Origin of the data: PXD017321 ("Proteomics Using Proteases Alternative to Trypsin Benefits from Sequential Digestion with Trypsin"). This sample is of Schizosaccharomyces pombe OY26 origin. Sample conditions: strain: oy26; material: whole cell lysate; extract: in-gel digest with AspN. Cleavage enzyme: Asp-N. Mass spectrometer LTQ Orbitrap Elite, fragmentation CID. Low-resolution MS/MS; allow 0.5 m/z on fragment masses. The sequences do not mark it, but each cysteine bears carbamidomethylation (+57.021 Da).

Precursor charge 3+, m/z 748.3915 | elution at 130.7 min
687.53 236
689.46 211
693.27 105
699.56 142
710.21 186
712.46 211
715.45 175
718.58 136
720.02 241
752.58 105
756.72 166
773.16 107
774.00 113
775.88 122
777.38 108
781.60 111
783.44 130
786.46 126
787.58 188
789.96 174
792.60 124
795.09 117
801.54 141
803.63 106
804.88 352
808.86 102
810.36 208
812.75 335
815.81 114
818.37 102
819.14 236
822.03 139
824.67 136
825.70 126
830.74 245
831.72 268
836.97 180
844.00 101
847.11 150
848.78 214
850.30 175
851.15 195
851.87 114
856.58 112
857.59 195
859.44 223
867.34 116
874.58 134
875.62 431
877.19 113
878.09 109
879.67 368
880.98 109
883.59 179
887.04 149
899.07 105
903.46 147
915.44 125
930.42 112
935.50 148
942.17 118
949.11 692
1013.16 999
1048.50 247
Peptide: DINEVDHTIASLSLKLFQAE
Estimated confidence: very likely
Competing matches: none found
Elemental formula: C99H159N25O34; Monoisotopic mass: 2242.1481 Da; Precursor error: +2.0 ppm; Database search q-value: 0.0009; Protein match: Actin cytoskeleton-regulatory complex protein pan1 (pan1, Q10172); Position in protein: 1076-1095; Neutral mass: 2242.153 Da
Peaks accounted for: [(819.14, "b15(2+)"), (836.97, "y15(2+)"), (875.62, "b16(2+)"), (935.50, "y8"), (949.11, "b17(2+)"), (1013.16, "b18(2+)"), (1048.50, "y9 or b19(2+)")]